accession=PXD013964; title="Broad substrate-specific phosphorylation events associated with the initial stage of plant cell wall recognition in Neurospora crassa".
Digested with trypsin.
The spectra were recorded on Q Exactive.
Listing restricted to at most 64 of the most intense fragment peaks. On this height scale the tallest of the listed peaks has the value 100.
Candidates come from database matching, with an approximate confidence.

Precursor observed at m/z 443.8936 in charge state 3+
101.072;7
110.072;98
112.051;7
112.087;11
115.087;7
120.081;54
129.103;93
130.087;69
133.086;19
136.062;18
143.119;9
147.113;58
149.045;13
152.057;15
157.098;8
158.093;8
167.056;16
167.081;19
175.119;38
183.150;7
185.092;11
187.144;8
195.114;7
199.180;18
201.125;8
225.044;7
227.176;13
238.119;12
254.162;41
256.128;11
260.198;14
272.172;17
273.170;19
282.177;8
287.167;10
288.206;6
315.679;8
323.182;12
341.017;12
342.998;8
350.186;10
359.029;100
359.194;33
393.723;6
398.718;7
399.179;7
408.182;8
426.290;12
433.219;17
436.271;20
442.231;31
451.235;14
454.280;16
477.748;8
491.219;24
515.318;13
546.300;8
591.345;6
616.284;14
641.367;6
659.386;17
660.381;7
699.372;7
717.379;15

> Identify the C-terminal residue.
Lysine [K].

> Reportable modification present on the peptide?
Yes. On the peptide: phosphorylation on S3.

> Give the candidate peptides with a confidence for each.
  RPS[Phospho]LHGSPSALK (confidence 95%)

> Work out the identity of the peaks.
110.072 (immonium H) | 112.087 (immonium R-NH3) | 129.103 (y_1-H2O) | 130.087 (y_1-NH3) | 147.113 (y_1) | 201.125 (y_4-NH3(2+)) | 238.119 (int PSA-H2O) | 254.162 (b_2) | 256.128 (int PSA) | 260.198 (y_2) | 287.167 (b_5-H3PO4(2+)) | 315.679 (b_6-H3PO4(2+)) | 323.182 (b_3-H3PO4) | 359.194 (b_7-H3PO4(2+)) | 398.718 (y_8(2+)) | 399.179 (b_7-H2O(2+)) | 408.182 (b_7(2+)) | 436.271 (b_4-H3PO4) | 451.235 (b_9-H3PO4(2+)) | 491.219 (b_9-H2O(2+)) | 515.318 (y_5) | 641.367 (y_7-H2O) | 717.379 (b_7-H3PO4)

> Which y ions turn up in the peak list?
y1, y2, y5 and y8.

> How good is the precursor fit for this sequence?
The error is -0.9 ppm, given a calculated m/z of 443.8940.